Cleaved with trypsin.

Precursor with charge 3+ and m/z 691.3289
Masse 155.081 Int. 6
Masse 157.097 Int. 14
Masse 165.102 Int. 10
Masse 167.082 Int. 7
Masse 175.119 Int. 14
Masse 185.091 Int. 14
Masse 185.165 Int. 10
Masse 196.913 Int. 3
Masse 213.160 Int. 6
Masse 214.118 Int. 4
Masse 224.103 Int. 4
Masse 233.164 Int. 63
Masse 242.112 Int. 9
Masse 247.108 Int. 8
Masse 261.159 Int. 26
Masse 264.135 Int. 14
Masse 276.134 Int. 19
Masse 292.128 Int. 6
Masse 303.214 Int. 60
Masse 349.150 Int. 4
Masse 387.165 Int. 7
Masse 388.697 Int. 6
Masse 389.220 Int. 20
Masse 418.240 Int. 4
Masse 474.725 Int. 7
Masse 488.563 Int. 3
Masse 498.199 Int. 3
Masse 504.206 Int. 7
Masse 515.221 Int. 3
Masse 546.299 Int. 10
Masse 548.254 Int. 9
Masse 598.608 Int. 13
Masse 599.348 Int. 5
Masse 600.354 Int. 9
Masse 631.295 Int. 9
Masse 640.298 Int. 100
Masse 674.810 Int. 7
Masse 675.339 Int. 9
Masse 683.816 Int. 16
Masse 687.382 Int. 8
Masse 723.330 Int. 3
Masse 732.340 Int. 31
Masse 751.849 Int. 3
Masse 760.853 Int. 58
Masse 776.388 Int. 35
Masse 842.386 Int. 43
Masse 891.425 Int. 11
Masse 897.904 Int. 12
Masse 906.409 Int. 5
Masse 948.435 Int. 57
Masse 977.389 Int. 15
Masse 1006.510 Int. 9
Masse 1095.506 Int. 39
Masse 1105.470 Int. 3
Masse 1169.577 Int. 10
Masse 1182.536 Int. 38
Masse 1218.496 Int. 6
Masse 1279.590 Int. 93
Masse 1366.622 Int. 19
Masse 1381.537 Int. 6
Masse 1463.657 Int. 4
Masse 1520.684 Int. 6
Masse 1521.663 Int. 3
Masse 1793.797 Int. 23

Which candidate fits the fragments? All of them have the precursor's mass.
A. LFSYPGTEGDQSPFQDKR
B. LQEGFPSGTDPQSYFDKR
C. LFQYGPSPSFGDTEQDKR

C (LFQYGPSPSFGDTEQDKR). Matching b and y ions: 6 for A, 3 for B and 23 for C.

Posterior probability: 0.99
Fragment ions: 155.081: int(GP) | 157.097: int(PS-CO) | 167.082: int(PS-H2O) | 175.119: y(1) | 185.091: int(PS) | 224.103: int(GPS-H2O) | 233.164: a(2) | 242.112: int(GPS) | 261.159: b(2) | 264.135: int(QY-CO) | 276.134: int(FQ) | 292.128: int(QY) | 303.214: y(2) | 349.150: int(QYG) | 388.697: y(6)²⁺ | 389.220: b(3) | 418.240: y(3) | 474.725: y(8)²⁺ | 504.206: int(PSFGD) | 546.299: y(4) | 548.254: y(9)²⁺ | 631.295: y(11)-H2O²⁺ | 640.298: y(11)²⁺ | 674.810: y(12)-H2O²⁺ | 675.339: y(5) | 683.816: y(12)²⁺ | 723.330: y(13)-H2O²⁺ | 732.340: y(13)²⁺ | 751.849: y(14)-H2O²⁺ | 760.853: y(14)²⁺ | 776.388: y(6) | 842.386: y(15)²⁺ | 897.904: y(16)-NH3²⁺ | 906.409: y(16)²⁺ | 948.435: y(8) | 1095.506: y(9) | 1182.536: y(10) | 1279.590: y(11) | 1366.622: y(12) | 1520.684: y(14) | 1793.797: y(16)-H2O